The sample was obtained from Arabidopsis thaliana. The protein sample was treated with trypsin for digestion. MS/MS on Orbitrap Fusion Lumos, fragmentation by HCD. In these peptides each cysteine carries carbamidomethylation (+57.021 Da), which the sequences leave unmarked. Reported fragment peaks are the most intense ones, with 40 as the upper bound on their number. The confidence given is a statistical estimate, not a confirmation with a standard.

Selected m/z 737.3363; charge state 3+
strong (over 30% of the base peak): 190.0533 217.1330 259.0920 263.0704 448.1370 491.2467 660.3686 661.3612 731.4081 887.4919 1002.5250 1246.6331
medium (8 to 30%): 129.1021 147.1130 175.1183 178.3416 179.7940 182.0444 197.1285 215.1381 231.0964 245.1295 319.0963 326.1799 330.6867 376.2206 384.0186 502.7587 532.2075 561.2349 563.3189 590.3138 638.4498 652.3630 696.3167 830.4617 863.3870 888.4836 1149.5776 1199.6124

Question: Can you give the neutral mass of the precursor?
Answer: It is 2208.987 Da, since (m/z − 1.00728) × 3 gives that value.

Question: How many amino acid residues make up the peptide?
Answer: It has 19 residues.

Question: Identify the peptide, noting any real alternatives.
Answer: (ac)-M(ox)EEITEGVNNM(ox)NLAVDTQK
ID confidence: 98%
Next best: none

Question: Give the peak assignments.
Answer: 129.10 y1-H2O, 147.11 y1, 190.05 b1, 319.10 b2, 376.22 y3, 448.14 b3, 491.25 y4, 590.31 y5, 661.36 y6, 888.48 y8, 1149.58 y10
Likely also present: DM(ox)STVQNATPFNGVAPSTTVR, 3+, precursor 737.02. Ions: 175.12 y1, 263.07 b2, 563.32 y5, 660.37 y6, 731.41 y7, 887.49 y9